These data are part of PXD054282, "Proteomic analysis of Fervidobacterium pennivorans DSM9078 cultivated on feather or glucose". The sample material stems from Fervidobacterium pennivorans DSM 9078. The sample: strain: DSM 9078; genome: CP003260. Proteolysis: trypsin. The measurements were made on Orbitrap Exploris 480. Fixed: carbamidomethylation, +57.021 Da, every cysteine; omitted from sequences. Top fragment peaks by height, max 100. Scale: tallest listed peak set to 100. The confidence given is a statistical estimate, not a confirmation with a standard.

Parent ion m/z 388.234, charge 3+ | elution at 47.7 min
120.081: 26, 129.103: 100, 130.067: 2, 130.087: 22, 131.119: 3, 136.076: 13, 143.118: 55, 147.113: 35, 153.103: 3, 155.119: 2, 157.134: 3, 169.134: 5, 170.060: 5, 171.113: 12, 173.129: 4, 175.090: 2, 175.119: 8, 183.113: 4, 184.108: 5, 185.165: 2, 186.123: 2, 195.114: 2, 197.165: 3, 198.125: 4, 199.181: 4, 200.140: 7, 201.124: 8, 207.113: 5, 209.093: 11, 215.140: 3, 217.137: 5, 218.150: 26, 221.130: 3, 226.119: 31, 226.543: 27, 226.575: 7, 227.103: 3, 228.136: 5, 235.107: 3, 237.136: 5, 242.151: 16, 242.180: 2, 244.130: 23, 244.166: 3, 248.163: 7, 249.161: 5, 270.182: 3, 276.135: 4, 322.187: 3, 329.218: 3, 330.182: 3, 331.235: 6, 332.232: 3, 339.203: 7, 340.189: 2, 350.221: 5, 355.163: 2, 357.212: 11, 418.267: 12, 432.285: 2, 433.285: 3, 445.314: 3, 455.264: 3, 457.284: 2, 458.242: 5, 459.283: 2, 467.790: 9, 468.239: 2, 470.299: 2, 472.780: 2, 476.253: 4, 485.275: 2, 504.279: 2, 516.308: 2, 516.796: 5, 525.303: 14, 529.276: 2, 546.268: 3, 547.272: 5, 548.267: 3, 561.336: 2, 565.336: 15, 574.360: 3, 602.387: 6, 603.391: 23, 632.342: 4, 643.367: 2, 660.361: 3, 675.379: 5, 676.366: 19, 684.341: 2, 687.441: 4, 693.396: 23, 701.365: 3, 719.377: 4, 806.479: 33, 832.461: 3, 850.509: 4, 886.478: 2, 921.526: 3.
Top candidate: IDKIQFSIAK - 0.99
Formula: C54H91N13O15
Explained intensity: 48%
Cleavages seen: 9 of 9
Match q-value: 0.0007
From protein: Uncharacterized protein (Ferpe_0376, H9UAH3)
Position in protein: 320-329
Order not fixed by the main ion series: none
Peaks accounted for: {"y1-H2O": 129.103, "y1": 147.113, "y7": 806.479, "F immonium": 120.081, "y2": 218.150, "y6": 693.396, "y1-NH3": 130.087, "y6-NH3": 676.366, "y5": 565.336, "y9++": 525.303, "y4": 418.267, "b3": 357.212, "y8++": 467.790, "a2": 201.124, "b3-H2O": 339.203, "y2-H2O": 200.140, "y3": 331.235, "y6-H2O": 675.379, "y9-NH3++": 516.796, "int(IQFS)": 476.253, "b7": 832.461, "a3": 329.218, "y8-NH3++": 459.283, "int(DKIQ)": 485.275, "b4": 470.299, "b3-NH3": 340.189}
Probable co-eluting peptide: IMAYIEIGKK [z=3] - y3 332.232, y4 445.314, y5 574.360, y6 687.441, y7 850.509